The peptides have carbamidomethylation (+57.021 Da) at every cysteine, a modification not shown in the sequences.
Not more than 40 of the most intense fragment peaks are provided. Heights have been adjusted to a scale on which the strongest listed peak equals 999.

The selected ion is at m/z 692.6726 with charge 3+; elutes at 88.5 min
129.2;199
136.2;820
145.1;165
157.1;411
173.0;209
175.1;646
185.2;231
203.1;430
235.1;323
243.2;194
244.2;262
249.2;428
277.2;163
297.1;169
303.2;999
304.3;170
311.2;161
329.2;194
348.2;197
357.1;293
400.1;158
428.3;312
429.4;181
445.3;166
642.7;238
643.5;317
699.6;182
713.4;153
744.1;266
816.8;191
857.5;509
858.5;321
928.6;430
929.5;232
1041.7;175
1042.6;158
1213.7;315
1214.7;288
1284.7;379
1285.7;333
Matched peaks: 175.1 [y1+], 303.2 [y2+], 857.5 [y6+], 928.6 [y7+], 1041.7 [y8+], 1213.7 [y10+], 1284.7 [y11+], 642.7 [y11++], 699.6 [y12++], 816.8 [y14++], 203.1 [b2+], 445.3 [b5+], 157.1 [y1-H2O+], 400.1 [y3-H2O+], 357.1 [b4-NH3+], 136.2 [immonium Y], 858.5 [y6+ isotope], 929.5 [y7+ isotope], 1214.7 [y10+ isotope], 1285.7 [y11+ isotope]
Potential peptides: {"SDGNAAYIAGDLAYYLDKR": 0.99}
PTMs: none
Formula: C92H138N24O31
Calculated monoisotopic mass: 2074.9960 Da
Mass error: -0.0 ppm
Explained intensity: 63%
Bonds covered: 10 of 18
Species: Mycolicibacterium smegmatis

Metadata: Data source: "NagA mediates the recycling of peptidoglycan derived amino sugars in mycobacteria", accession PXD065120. The sample was prepared from Mycolicibacterium smegmatis. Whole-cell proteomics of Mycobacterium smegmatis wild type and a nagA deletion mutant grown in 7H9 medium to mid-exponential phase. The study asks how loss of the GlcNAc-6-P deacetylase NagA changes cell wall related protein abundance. Sample conditions: material: whole cells; medium: Middlebrook 7H9; time: mid-exponential phase (OD600 0.8); genotype: wild type. Digestion was done with trypsin. Run on Orbitrap Fusion. Expect fragment mass errors of up to 0.5 m/z.